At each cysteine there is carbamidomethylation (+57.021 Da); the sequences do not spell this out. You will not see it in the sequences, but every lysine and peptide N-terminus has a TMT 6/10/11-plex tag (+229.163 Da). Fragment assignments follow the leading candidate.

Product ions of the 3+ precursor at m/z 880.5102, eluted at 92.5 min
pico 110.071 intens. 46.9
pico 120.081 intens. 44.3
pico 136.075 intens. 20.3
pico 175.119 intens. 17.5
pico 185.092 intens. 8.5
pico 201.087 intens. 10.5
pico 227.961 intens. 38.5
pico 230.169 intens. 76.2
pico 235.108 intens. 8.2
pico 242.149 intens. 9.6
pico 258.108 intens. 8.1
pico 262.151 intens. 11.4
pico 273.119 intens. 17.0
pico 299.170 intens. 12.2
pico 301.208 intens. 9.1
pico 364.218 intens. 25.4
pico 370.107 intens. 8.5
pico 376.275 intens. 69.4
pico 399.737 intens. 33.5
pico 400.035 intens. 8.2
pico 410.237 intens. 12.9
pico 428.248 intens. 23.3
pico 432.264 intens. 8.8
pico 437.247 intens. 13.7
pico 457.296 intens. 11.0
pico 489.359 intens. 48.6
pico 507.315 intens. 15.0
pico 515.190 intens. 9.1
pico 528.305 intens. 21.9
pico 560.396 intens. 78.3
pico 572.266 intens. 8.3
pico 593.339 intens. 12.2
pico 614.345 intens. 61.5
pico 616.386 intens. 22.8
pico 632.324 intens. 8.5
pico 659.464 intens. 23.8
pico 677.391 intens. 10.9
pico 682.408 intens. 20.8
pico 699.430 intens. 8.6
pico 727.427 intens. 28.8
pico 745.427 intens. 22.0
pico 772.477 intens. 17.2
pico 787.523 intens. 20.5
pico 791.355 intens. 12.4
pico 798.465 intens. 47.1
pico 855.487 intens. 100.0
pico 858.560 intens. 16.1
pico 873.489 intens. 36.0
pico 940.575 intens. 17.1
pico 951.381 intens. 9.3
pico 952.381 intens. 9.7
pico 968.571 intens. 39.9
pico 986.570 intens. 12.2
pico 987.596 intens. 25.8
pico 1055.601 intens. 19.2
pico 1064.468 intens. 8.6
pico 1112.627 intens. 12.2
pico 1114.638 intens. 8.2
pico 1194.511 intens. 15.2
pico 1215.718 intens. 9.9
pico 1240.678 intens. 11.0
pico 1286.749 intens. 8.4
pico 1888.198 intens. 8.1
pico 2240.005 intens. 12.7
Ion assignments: y1 at 376.275, y2 at 489.359, y3 at 560.396, y4 at 659.464, y5 at 787.523, y6 at 858.560, y7 at 987.596, y9 at 1215.718, y10 at 1286.749, b1 at 301.208, b5 at 614.345, b6 at 727.427, b7 at 798.465, b8 at 855.487, b9 at 968.571, b10 at 1055.601, b11 at 1112.627, b12 at 1240.678, a6 at 699.430, a9 at 940.575, internal EA at 201.087, internal QI at 242.149, internal SGQ at 273.119, internal GQI at 299.170, tag ion at 230.169
ID: AAGGQIAGISGQLADLEAQVALK [confident]
Mods: only the fixed ones; Chemical formula: C110[13C]8H201N29[15N]2O36; Error: +1.1 ppm; Order not fixed by the main ion series: A2-Q5, D15-L16

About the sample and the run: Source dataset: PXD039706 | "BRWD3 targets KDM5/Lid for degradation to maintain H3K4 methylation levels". The sample analysed here came from Drosophila melanogaster. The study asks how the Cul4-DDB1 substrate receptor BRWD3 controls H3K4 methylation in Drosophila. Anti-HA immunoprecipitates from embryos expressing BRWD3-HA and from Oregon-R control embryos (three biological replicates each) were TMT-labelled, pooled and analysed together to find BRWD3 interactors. Experimental condition: material: embryos; time: 18-24 h after egg laying; extract: anti-HA immunoprecipitation; mixed conditions: BRWD3-HA IP and Oregon-R control IP, 3 replicates each. The digestion used trypsin. Peptides were fragmented with HCD and the spectra were recorded on Orbitrap Fusion.